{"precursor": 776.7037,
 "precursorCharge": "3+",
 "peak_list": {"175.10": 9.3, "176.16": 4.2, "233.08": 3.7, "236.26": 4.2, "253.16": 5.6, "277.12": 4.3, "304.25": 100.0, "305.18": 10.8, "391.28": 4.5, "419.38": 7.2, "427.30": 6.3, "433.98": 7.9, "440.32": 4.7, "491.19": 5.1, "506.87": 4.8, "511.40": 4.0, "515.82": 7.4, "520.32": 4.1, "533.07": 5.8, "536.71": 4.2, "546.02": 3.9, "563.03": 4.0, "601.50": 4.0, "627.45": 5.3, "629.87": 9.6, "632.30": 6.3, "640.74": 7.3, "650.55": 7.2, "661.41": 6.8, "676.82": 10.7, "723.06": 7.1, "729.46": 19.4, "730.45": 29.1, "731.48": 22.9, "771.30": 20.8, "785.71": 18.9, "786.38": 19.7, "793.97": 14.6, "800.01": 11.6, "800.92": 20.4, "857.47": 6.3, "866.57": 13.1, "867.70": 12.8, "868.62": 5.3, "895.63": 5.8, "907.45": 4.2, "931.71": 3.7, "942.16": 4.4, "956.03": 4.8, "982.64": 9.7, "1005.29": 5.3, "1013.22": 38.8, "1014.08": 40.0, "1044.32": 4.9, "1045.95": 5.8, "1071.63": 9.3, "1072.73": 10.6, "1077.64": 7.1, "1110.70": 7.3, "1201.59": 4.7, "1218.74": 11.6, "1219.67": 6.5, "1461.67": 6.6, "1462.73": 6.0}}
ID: RINNEDNSQFKDHPTLN(deam)ER
Conf.: 0.95
Modified residues: deamidation on N17 | Calculated mass: 2327.0890 Da | Precursor mass error: +0.1 ppm | Matched intensity: 40% | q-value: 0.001 | Protein match: Serine/threonine-protein kinase tousled-like 1 (TLK1, Q9UKI8) | Residues: 437-455 | Protein's organism: Homo sapiens | Observed mass: 2327.089 Da | Residues whose order the peaks leave open: R1-E5, N7-Q9, P14-L16
Peak labels: 304.25 y2, 1013.22 b17(2+), 730.45 y6, 793.97 y13(2+), 1218.74 b10, 800.01 b13(2+), 982.64 y8, 1071.63 b9, 175.10 y1, 1110.70 y9, 419.38 y3, 1461.67 b12, 1219.67 b10 isotope, 1462.73 b12 isotope, 627.45 b5, 536.71 b9(2+)

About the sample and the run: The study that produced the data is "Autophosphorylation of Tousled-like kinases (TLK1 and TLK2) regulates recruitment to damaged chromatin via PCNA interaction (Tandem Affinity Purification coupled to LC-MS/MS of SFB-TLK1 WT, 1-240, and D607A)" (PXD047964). The sample material stems from Homo sapiens. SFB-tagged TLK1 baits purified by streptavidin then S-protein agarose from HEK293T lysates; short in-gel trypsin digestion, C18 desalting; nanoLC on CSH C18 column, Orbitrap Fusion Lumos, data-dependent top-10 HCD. Sample details: strain: HEK293T; material: cells; treatment: tandem affinity purification with SFB-TLK1 bait; extract: streptavidin and S-protein affinity purified complexes. Digestion of the proteins employed trypsin. MS used: Orbitrap Fusion Lumos. Low-resolution MS/MS; allow 0.5 m/z on fragment masses.